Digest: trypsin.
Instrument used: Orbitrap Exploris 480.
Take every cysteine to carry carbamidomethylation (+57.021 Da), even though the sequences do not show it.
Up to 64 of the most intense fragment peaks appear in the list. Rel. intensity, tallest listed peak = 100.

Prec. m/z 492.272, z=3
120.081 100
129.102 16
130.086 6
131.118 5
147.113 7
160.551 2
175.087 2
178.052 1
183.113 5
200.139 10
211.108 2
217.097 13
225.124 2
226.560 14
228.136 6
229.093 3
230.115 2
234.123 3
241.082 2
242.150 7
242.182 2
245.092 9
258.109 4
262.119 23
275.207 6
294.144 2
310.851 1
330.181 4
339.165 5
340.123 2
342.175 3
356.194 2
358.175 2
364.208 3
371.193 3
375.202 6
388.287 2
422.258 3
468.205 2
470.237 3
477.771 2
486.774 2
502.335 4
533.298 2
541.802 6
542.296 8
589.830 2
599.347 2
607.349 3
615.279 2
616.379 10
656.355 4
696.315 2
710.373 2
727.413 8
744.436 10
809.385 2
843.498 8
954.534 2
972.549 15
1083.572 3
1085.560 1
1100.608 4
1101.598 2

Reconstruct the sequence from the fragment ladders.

The precursor ion (m/z 492.272, charge 3+) has a neutral mass of 1473.794 Da.

y-ion ladder, read starting at the C-terminus, from H2O plus a proton (19.018):
y1 147.113: +128.095 = K
y2 275.207: +128.094 = K
y4 502.335: +227.128 = maybe A + R, or L/I + N, or Q + V; order not shown
y5 616.379: +114.044 = N
y6 744.436: +128.057 = Q
y7 843.498: +99.062 = V
y8 972.549: +129.051 = E
y9 1100.608: +128.059 = Q
Subtract the last y ion from the whole peptide (MH+): 374.19 = residues left unassigned

Take a proton (1.007) as the start and read the b series from the N-terminus:
b2 262.119: +261.112 = maybe F + N; order not shown
b3 375.202: +113.083 = L/I

Putting the steps together: (261.112 Da)LQEVQN(227.128 Da)KK. This is not a full sequence. L is written for L/I.

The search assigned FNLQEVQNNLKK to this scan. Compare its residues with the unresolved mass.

The gap of 261.112 is FN, calculated 261.111.
The gap of 227.128 is NL, calculated 227.127.
Peptide mass: 1473.794 Da (calculated).

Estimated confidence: 0.99
Annotation:
* 120.081 = F immonium
* 129.102 = y1-H2O
* 130.086 = y1-NH3
* 147.113 = y1
* 200.139 = int(NL-CO)
* 228.136 = int(NL)
* 229.093 = int(NN)
* 230.115 = int(QE-CO)
* 234.123 = a2
* 242.150 = int(LQ)
* 245.092 = b2-NH3
* 258.109 = int(QE)
* 262.119 = b2
* 275.207 = y2
* 342.175 = int(VQN)
* 356.194 = int(NLQ)
* 358.175 = b3-NH3
* 364.208 = y6-NH3 2+
* 371.193 = int(LQE)
* 375.202 = b3
* 422.258 = y7 2+
* 470.237 = int(QNNL)
* 477.771 = y8-H2O 2+
* 486.774 = y8 2+
* 502.335 = y4
* 541.802 = y9-H2O 2+
* 542.296 = y9-NH3 2+
* 599.347 = y5-NH3
* 607.349 = y10 2+
* 615.279 = b5-NH3
* 616.379 = y5
* 727.413 = y6-NH3
* 744.436 = y6
* 843.498 = y7
* 954.534 = y8-H2O
* 972.549 = y8
* 1083.572 = y9-NH3
* 1100.608 = y9